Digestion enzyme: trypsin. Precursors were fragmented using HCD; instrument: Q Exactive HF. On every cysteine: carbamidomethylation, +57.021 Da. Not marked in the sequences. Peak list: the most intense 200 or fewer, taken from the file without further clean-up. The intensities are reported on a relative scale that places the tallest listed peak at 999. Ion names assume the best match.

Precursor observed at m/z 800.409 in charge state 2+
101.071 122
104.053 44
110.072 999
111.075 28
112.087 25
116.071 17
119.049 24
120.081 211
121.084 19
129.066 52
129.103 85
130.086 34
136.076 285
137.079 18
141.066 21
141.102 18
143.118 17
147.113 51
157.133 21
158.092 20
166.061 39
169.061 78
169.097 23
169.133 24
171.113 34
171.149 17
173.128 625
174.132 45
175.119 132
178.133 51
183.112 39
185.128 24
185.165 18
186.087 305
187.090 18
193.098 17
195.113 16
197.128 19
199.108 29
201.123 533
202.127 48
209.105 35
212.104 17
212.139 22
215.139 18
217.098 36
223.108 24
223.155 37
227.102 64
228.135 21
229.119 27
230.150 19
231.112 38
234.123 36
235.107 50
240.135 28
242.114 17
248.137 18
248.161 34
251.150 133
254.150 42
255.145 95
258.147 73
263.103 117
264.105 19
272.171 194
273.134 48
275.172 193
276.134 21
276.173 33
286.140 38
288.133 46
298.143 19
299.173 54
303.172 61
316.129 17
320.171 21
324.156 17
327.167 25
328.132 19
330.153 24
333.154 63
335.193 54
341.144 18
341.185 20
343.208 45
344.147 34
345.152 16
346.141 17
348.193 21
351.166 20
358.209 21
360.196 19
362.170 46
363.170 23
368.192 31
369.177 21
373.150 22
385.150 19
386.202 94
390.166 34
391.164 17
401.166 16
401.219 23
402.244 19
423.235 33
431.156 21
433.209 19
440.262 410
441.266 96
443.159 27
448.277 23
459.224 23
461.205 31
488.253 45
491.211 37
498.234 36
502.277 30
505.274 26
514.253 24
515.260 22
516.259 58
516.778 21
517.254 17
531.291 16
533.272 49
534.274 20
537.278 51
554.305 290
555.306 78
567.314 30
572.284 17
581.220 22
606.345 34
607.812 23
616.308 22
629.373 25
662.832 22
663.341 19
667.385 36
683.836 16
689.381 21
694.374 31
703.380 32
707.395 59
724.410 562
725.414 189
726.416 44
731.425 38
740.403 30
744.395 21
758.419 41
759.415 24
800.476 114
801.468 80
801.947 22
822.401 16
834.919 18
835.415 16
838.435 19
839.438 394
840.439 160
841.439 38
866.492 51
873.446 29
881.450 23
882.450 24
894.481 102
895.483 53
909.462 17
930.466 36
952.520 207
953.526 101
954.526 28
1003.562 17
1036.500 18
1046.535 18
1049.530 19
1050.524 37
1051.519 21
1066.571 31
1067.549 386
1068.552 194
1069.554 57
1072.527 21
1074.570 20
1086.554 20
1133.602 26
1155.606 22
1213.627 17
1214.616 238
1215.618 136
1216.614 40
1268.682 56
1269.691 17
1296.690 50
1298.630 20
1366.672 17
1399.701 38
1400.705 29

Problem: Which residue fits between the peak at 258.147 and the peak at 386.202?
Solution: The gap comes to 128.055. The residue that fits is glutamine (Q), residue mass 128.059.

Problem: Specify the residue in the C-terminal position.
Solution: Arginine, written R.

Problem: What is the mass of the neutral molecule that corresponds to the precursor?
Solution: Using (m/z − 1.00728) × 2, the mass is 1598.803 Da.

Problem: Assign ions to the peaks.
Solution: 101.071 (imm(Q)) | 112.087 (imm(R-17)) | 120.081 (imm(F)) | 121.084 (imm(F) iso1) | 141.102 (internal PA-28) | 143.118 (internal LG-28) | 158.092 (y1-17) | 169.097 (internal PA) | 171.113 (internal LG) | 173.128 (a2) | 174.132 (a2 iso1) | 175.119 (y1) | 183.112 (b2-18) | 186.087 (internal GQ) | 187.090 (internal GQ iso1) | 201.123 (b2) | 202.127 (b2 iso1) | 212.104 (internal NP) | 228.135 (internal IN) | 229.119 (internal N[Deamidated]L) | 230.150 (a3) | 235.107 (internal FN[Deamidated]-28) | 240.135 (b3-18) | 255.145 (y2-17) | 258.147 (b3) | 263.103 (internal FN[Deamidated]) | 264.105 (internal FN[Deamidated] iso1) | 272.171 (y2) | 276.134 (internal QF) | 286.140 (internal LDG) | 299.173 (internal LGQ) | 333.154 (internal GQF) | 343.208 (y3) | 344.147 (internal N[Deamidated]LD) | 345.152 (internal N[Deamidated]LD iso1) | 358.209 (a4) | 368.192 (b4-18) | 369.177 (b4-17) | 386.202 (b4) | 391.164 (internal QFN[Deamidated]) | 401.166 (internal N[Deamidated]LDG) | 423.235 (y4-17) | 440.262 (y4) | 441.266 (y4 iso1) | 491.211 (internal FN[Deamidated]LD) | 505.274 (a5) | 533.272 (b5) | 534.274 (b5 iso1) | 537.278 (y5-17) | 554.305 (y5) | 555.306 (y5 iso1) | 607.812 (y11^2) | 662.832 (y12-18^2) | 667.385 (y6) | 724.410 (y7) | 725.414 (y7 iso1) | 726.416 (y7 iso2) | 839.438 (y8) | 840.439 (y8 iso1) | 841.439 (y8 iso2) | 952.520 (y9) | 953.526 (y9 iso1) | 954.526 (y9 iso2) | 1049.530 (y10-18) | 1050.524 (y10-17) | 1051.519 (y10-17 iso1) | 1067.549 (y10) | 1068.552 (y10 iso1) | 1069.554 (y10 iso2) | 1214.616 (y11) | 1215.618 (y11 iso1) | 1216.614 (y11 iso2) | 1399.701 (y13) | 1400.705 (y13 iso1)

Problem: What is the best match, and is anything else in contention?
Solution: SLGQFN[Deamidated]LDGINPAPR
Estimated confidence: confident, 99%